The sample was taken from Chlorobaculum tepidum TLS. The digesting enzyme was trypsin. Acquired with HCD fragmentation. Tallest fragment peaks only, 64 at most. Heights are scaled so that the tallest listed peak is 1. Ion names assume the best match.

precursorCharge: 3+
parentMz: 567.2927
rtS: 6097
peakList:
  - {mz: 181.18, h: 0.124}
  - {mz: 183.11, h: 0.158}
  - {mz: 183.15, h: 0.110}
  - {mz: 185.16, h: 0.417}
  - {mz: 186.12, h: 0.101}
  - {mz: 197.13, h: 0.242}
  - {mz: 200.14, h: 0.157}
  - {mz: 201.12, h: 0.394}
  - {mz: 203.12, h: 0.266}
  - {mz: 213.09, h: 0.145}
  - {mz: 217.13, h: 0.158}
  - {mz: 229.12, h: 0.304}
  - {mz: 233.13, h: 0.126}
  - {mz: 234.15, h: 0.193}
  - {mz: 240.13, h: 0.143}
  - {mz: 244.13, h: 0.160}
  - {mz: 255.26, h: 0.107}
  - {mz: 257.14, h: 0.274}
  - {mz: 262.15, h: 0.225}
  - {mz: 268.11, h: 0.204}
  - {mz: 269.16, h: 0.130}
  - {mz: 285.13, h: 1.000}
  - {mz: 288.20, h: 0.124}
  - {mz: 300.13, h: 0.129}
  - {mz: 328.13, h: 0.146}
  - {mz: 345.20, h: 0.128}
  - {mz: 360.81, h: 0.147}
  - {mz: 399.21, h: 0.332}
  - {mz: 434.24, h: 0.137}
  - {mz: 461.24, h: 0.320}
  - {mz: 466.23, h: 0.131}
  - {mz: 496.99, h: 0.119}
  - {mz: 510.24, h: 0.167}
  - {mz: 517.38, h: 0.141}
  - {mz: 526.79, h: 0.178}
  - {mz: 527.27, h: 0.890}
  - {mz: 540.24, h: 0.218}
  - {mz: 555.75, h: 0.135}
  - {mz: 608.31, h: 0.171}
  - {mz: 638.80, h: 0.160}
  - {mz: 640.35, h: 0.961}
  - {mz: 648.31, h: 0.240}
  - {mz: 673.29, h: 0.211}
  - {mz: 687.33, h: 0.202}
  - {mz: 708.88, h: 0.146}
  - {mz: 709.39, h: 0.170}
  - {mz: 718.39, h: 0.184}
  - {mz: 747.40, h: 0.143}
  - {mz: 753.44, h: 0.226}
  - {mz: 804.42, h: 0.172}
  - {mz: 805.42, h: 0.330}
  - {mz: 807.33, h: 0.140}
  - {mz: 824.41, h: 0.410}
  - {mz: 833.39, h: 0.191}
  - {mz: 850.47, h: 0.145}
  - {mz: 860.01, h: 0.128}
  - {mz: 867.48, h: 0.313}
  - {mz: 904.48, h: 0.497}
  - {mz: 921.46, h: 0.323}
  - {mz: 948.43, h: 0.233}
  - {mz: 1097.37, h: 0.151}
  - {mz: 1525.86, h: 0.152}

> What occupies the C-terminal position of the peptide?
Arginine, i.e. R.

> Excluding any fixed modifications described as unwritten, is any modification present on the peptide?
No, none to report.

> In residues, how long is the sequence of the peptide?
14 residues in total.

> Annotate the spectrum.
285.13 = b2, 640.35 = y5, 527.27 = y4, 399.21 = y3, 867.48 = y7, 257.14 = a2, 648.31 = b5, 753.44 = y6, 262.15 = y2, 687.33 = b6-H2O, 833.39 = b7, 526.79 = y9(2+), 608.31 = y10(2+), 510.24 = y4-NH3, 434.24 = y7(2+)

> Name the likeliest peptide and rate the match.
1) FHTVYGQNLLQHSR	confident

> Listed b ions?
b2, b5 and b7.